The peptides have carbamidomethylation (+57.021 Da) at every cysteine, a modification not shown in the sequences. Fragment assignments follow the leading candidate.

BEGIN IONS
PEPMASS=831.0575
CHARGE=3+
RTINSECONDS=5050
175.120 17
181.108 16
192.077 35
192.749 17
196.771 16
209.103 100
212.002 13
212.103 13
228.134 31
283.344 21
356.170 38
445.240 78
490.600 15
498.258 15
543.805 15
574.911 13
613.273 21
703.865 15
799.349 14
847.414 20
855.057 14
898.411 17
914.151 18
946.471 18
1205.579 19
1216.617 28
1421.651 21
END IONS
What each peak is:
a2: 181.11
b2: 209.10
int PN: 212.10
b3: 356.17
y4: 445.24
b5: 613.27
b6: 799.35
y7: 847.41
y8: 946.47
y10: 1205.58
y12: 1421.65
Putative IDs:
* AHFEQWGTLTDCVVMRDPNSK | 0.90
Modifications: only the fixed ones; Monoisotopic mass: 2490.1420 Da; Intensity explained: 54%; Bond coverage: 9 of 20; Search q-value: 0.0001; Measured neutral mass: 2490.151 Da

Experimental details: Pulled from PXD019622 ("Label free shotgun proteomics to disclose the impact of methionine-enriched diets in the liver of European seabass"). Material from Dicentrarchus labrax was analysed. Sample conditions: material: liver; time: 85 days of feeding. Digestion: trypsin. The spectra were recorded on Q Exactive.